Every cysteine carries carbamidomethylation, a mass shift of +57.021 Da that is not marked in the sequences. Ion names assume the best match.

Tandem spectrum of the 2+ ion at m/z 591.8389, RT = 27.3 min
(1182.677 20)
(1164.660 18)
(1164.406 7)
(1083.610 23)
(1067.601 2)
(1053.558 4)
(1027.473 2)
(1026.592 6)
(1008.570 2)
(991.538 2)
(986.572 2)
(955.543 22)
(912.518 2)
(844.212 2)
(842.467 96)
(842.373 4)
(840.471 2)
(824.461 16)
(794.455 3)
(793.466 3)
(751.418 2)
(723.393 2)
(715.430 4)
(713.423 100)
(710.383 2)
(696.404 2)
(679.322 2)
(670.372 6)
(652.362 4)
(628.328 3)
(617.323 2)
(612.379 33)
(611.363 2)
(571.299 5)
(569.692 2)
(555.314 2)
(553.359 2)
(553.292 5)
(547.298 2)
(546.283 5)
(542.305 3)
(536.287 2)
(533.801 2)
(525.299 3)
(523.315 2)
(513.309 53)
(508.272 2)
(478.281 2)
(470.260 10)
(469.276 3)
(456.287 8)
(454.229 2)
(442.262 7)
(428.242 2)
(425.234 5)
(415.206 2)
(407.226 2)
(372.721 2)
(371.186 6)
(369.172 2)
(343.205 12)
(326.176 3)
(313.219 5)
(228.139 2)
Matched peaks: 713.423 = y7, 842.467 = y8, 513.309 = y5, 612.379 = y6, 1083.610 = y11, 955.543 = y9, 1182.677 = precursor, 824.461 = y8-H2O, 343.205 = y3, 470.260 = b5, 456.287 = y4, 442.262 = a5, 670.372 = b7, 1026.592 = y10, 371.186 = internal-GALE, 553.292 = b6-H2O, 571.299 = b6, 652.362 = b7-H2O, 326.176 = y3-NH3, 542.305 = y11++, 469.276 = y9-H2O++, 1008.570 = b11, 533.801 = y11-NH3++, 478.281 = y9++, 840.471 = b9, 696.404 = y7-NH3
Peptide candidates:
  VGALETVGLAPR [99%]
Mods: none | Chemical formula: C52H91N15O16 | Explained intensity: 80% | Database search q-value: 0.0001 | Protein: Sterol 24-C-methyltransferase (PDIGIT_LOCUS13559, A0A9W4XQY4) | Protein positions: 329-340 | Protein's organism: Periconia digitata

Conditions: The sample was obtained from Periconia digitata. Mycelium ground in liquid nitrogen, sequential Tris/NaCl/urea/guanidine extraction, reduction, alkylation, trypsin digestion, C18 cleanup; nanoUHPLC timsTOF Pro PASEF DDA, Aurora C18 column, 57 min gradient. Protease: trypsin. Instrument = timsTOF Pro.